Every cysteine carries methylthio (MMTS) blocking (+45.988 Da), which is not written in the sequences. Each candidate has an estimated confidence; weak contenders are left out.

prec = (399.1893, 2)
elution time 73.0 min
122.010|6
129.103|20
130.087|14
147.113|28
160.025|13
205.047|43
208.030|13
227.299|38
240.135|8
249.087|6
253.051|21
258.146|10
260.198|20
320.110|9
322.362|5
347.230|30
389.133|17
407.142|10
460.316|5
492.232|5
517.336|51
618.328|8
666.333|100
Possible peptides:
1. MCGLSLK [0.99]
Mods: only the fixed ones
Molecular formula: C32H60N8O9S3
Theoretical neutral mass: 796.3645 Da
Intensity explained: 68%
Cleavages seen: 6 of 6
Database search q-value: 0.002
Neutral mass: 796.364 Da
Cleavage: one end was not made by the enzyme
Assignments:
- y1-H2O, 129.10
- y1-NH3, 130.09
- y1, 147.11
- int(GLS-H2O), 240.14
- a2, 253.05
- int(GLS), 258.15
- y2, 260.20
- int(CGL), 320.11
- y3, 347.23
- int(CGLS), 407.14
- y4, 460.32
- y5, 517.34
- y6, 666.33

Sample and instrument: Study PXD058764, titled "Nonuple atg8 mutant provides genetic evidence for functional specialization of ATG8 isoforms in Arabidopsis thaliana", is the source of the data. Organism: Arabidopsis thaliana. The protein sample was treated with trypsin for digestion. Spectra were acquired by HCD fragmentation; the instrument was Orbitrap Exploris 480.